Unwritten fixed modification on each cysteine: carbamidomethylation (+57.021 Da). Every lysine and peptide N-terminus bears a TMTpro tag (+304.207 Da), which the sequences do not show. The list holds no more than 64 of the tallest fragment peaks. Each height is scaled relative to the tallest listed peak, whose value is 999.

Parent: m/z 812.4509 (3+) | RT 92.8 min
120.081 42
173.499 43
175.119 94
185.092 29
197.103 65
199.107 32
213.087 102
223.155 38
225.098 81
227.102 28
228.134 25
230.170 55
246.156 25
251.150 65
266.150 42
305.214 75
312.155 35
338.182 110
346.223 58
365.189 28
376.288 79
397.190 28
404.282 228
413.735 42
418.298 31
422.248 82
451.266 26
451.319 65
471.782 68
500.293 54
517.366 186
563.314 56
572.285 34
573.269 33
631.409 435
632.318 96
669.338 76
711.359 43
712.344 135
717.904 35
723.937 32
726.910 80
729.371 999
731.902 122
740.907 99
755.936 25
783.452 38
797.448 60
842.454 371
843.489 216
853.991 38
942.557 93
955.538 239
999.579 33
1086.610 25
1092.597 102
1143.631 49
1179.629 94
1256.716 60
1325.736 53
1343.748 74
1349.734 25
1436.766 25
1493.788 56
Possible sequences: {"VINPDVGSGLSHLLPPAMSAR": 0.99}
Elemental formula: C101[13C]7H180N28[15N]2O31S | Precursor mass error: -0.8 ppm | Matched intensity: 83% | Bond coverage: 16 of 20 | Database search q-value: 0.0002 | Protein's organism: Rattus norvegicus | Measured neutral mass: 2434.331 Da
Fragment assignments: y_1 +R at 175.119; y_2 +A at 246.156; y_6 at 632.318; y_7 +P at 729.371; y_7^2 at 365.189; y_8 +L at 842.454; y_9 +L at 955.538; y_10 +H at 1092.597; y_11 +S at 1179.629; y_13 +GL at 1349.734; y_14 +S at 1436.766; y_15 +G at 1493.788; b_1 +V at 404.282; b_2 +I at 517.366; b_3 +N at 631.409; b_5 +PD at 843.489; b_6 +V at 942.557; b_7 +G at 999.579; b_8 +S at 1086.610; b_9 +G at 1143.631; b_10 +L at 1256.716; b_11 +S at 1343.748; b_12^2 +H at 740.907; b_13^2 +L at 797.448; b_14^2 +L at 853.991; y_7-H2O at 711.359; y_7-NH3 at 712.344; b_11-H2O at 1325.736; b_12-H2O^2 at 731.902; a_1 at 376.288; int PD-CO at 185.092; int SH-CO at 197.103; int PD at 213.087; int HL-CO at 223.155; int SH at 225.098; int IN at 228.134; int HL at 251.150; int PPA at 266.150; int PDV at 312.155; int LSH at 338.182; int PPAM at 397.190; int LSHL at 451.266; intact tag at 305.214

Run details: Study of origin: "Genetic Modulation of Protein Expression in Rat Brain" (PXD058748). Organism: Rattus norvegicus. Enzymatic digestion was performed using trypsin. Instrument = Orbitrap Fusion; fragmentation = HCD.